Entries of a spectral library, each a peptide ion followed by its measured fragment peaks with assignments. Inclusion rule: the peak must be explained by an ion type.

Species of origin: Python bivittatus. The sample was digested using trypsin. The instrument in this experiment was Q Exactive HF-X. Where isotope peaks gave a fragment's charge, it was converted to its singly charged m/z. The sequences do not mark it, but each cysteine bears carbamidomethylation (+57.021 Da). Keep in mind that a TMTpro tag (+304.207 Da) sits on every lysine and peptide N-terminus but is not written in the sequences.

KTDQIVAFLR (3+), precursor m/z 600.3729
120.081	158	imm F
175.119	363	y1
305.214	69	whole tag
605.377	73	y5
846.519	509	y7
953.591	199	b3
961.546	79	y8
1062.594	174	y9
1081.650	272	b4
1166.738	68	a5
1194.734	247	b5
1293.802	170	b6
1364.839	260	b7
1799.102	999	precursor
Probability: 0.99

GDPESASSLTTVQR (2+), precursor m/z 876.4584
175.119	88	y1
286.151	30	y2-NH3
303.177	19	y2
305.214	24	whole tag
362.236	41	b1
477.263	492	b2
604.341	15	y5
703.359	37	b4
790.390	23	b5
804.457	20	y7
843.416	30	b6-H2O
861.426	27	b6
891.490	26	y8
930.449	16	b7-H2O
948.460	21	b7
962.527	24	y9
1017.481	28	b8-H2O
1049.559	75	y10
1130.564	18	b9-H2O
1257.638	46	y12-H2O
1275.653	704	y12
1390.681	16	y13
1751.909	999	precursor
Probability: 0.99

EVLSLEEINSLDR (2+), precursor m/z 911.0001
175.119	176	y1
305.214	63	whole tag
434.257	86	b1
646.409	50	b3
717.389	40	y6
733.442	28	b4
846.431	39	y7
846.524	26	b5
975.567	29	b6
1088.557	27	y9
1104.610	58	b7
1175.589	72	y10
1288.673	65	y11
1387.743	79	y12
1820.991	999	precursor
Probability: 0.99